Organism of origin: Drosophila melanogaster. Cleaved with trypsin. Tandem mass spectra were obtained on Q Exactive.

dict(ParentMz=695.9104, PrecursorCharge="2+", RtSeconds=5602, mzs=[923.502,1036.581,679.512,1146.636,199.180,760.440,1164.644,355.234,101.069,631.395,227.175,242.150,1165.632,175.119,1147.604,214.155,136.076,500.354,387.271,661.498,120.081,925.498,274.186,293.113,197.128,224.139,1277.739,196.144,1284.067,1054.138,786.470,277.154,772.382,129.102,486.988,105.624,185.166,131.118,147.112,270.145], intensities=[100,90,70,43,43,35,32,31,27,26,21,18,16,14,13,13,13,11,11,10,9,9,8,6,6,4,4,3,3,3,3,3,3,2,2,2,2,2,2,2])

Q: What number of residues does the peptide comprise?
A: Its length is 11 residues.

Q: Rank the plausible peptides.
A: ILQIYEMLLVR
Reliability: firm, 99%

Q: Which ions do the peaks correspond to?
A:
175.12 → y1
274.19 → y2
387.27 → y3
500.35 → y4
631.40 → y5
760.44 → y6
923.50 → y7
1036.58 → y8
1164.64 → y9
1277.74 → y10
227.18 → b2
355.23 → b3
1146.64 → y9-H2O
199.18 → a2
214.16 → int LQ-CO
242.15 → int LQ
277.15 → int IY
293.11 → int YE
136.08 → imm(Y)

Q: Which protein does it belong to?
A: Dynein, axonemal, heavy chain 3, isoform D (Dnah3, Q9VZ77), residues 1922 to 1932.

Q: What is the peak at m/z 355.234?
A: For m/z 355.234, the assignment is b3: the first 3 residues (ILQ), charge 1+.

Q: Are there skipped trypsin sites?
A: Missed cleavages: none.

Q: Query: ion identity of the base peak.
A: The peak at m/z 923.502 is assigned to y7, which represents the last 7 residues (YEMLLVR), charge 1+.